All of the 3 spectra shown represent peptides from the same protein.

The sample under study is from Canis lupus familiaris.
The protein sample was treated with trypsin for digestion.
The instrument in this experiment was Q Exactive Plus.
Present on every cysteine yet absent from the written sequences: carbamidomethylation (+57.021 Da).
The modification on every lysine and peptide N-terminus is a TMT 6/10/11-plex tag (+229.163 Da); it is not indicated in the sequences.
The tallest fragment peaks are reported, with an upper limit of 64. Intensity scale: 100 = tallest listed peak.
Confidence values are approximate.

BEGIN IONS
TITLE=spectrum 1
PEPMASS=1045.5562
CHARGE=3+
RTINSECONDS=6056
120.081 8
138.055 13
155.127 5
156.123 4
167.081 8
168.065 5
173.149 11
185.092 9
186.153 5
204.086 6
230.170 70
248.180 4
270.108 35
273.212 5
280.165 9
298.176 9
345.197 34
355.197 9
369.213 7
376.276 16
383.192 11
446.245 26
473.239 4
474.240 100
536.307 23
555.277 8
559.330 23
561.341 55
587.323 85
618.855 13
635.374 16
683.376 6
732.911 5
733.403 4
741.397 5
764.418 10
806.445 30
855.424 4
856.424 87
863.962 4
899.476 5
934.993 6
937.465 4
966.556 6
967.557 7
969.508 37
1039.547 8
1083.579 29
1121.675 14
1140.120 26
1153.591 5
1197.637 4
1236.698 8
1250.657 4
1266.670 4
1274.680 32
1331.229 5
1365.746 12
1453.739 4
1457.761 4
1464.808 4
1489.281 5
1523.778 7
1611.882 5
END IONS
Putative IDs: {"DELPGDLPSLAADFVEDKEVCK": "99%"}
Fragment annotation:
474.240 → b2
856.424 → b6
587.323 → b3
230.170 → tag ion
561.341 → y5 2+
969.508 → b7
270.108 → int(PGD)
345.197 → b1
1274.680 → y19 2+
806.445 → y9 2+
1083.579 → y15 2+
1140.120 → y16 2+
446.245 → a2
536.307 → y2
559.330 → a3
376.276 → y1
635.374 → y3
1121.675 → y5
618.855 → y6 2+
1365.746 → y7
383.192 → int(LPGD)
764.418 → y4
185.092 → int(PS)
298.176 → int(LPS)
280.165 → int(LPS-H2O)
555.277 → int(PSLAAD)
1236.698 → y6
167.081 → int(PS-H2O)
1039.547 → precursor-H2O 3+
120.081 → immonium F
1523.778 → b13
369.213 → int(PSLA)
934.993 → y12 2+
683.376 → y7 2+
741.397 → b5
1153.591 → b9
899.476 → y11 2+
732.911 → y8 2+
1611.882 → y9
863.962 → y10 2+
1464.808 → y8
1250.657 → b19 2+
1266.670 → b10
1197.637 → y17 2+

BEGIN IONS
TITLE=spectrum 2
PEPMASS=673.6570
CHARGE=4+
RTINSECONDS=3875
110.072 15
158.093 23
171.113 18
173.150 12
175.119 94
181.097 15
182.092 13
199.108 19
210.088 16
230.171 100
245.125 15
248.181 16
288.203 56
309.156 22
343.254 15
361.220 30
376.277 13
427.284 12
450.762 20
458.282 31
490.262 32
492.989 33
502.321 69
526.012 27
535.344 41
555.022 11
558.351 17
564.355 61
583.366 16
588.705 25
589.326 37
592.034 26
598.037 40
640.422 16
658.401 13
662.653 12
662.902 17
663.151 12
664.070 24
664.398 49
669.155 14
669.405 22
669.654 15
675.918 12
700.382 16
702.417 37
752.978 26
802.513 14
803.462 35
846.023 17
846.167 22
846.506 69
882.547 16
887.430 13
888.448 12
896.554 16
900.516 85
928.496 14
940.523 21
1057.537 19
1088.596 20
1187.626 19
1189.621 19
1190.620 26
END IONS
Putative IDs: {"YTKKAPQVSTPTLVEVSR": "99%"}
Fragment annotation:
230.171 → tag ion
175.119 → y1
900.516 → y8
502.321 → b7 3+
564.355 → b9 3+
535.344 → b8 3+
598.037 → b10 3+
702.417 → y6
589.326 → y5
803.462 → y7
490.262 → y4
361.220 → y3
752.978 → b7 2+
664.070 → b12 3+
158.093 → y1-NH3
669.405 → precursor-NH3 4+
1088.596 → y10
450.762 → y8 2+
199.108 → int(TP)
171.113 → int(TP-CO)
846.023 → b9 2+
896.554 → b10 2+
640.422 → b5 2+
181.097 → int(TP-H2O)
669.654 → precursor-NH3 4+ isotope
245.125 → y2-NH3
802.513 → b8 2+
669.155 → precursor-H2O 4+
427.284 → b5 3+

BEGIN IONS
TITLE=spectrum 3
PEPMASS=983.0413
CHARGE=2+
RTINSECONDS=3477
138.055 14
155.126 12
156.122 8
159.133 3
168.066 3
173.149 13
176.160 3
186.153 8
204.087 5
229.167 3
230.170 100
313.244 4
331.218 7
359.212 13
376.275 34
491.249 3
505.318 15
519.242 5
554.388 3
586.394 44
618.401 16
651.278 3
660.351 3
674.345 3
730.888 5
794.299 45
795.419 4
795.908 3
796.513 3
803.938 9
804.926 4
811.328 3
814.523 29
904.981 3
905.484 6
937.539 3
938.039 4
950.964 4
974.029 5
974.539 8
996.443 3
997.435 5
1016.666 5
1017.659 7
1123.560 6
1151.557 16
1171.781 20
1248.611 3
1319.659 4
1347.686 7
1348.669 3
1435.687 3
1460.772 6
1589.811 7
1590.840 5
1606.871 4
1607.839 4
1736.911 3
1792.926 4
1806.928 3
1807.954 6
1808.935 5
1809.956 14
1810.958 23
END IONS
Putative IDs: {"ECCDKPVLEK": "99%"}
Fragment annotation:
230.170 → tag ion
794.299 → b4
586.394 → y6 2+
376.275 → y1
814.523 → y5
1171.781 → y6
1151.557 → b5
618.401 → y3
505.318 → y2
359.212 → b1
803.938 → y9 2+
974.539 → precursor-H2O 2+ isotope
1589.811 → b9
331.218 → a1
1347.686 → b7
1123.560 → a5
1460.772 → b8
974.029 → precursor-H2O 2+
519.242 → b2
730.888 → b8 2+
1606.871 → y9
491.249 → a2
674.345 → b7 2+
796.513 → y5-H2O
1248.611 → b6
651.278 → a3
554.388 → int(KPV)

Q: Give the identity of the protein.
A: Albumin (ALB, P49822).

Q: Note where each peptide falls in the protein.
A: ECCDKPVLEK (301-310), DELPGDLPSLAADFVEDKEVCK (320-341), YTKKAPQVSTPTLVEVSR (435-452).

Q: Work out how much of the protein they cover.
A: Covered residues: 50/608 (8%).